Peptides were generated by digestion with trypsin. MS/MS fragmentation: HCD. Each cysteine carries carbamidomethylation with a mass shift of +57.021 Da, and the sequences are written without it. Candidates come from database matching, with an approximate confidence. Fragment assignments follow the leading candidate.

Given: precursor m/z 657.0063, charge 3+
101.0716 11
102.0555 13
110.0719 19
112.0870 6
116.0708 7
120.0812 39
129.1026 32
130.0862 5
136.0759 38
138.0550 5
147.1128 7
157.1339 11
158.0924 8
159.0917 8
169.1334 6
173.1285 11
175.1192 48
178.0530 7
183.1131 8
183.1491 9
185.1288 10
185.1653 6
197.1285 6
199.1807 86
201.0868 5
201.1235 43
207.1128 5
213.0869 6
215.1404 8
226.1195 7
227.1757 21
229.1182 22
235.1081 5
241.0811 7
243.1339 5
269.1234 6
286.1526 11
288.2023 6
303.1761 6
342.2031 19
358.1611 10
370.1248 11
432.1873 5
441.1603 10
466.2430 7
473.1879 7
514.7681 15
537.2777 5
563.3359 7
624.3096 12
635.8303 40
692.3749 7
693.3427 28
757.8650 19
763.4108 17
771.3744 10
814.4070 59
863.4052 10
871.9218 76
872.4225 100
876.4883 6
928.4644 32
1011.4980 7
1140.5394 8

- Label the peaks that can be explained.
  y1 +R = 175.1192; y2 +Q = 303.1761; y3 +Y = 466.2430; y4 +A = 537.2777; y5 +S = 624.3096; y6 +F = 771.3744; y7 +T = 872.4225; y8(2+) +R = 514.7681; y10(2+) +LE = 635.8303; y11(2+) +D = 693.3427; y12(2+) +E = 757.8650; y13(2+) +L = 814.4070; y14(2+) +D = 871.9218; y15(2+) +L = 928.4644; b2 +IL = 227.1757; b3 +D = 342.2031; y1-NH3 = 158.0924; y2-NH3 = 286.1526; y8-NH3 = 1011.4980; y9-NH3 = 1140.5394; y14-NH3(2+) = 863.4052; a2 = 199.1807; internal LD-CO = 201.1235; internal FS-CO = 207.1128; internal LE-CO = 215.1404; internal LD = 229.1182; internal FS = 235.1081; internal LE = 243.1339; internal DLE = 358.1611; internal DLED = 473.1879; Imm-Q = 101.0716; Imm-E = 102.0555; Imm-R-NH3 = 112.0870; Imm-F = 120.0812; Imm-Y = 136.0759

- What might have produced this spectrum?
  ILDLEDLERTFSAYQR (near certain)

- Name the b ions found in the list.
  b2 and b3.

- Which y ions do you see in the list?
  y1, y2, y3, y4, y5, y6, y7, y8, y10, y11, y12, y13, y14 and y15.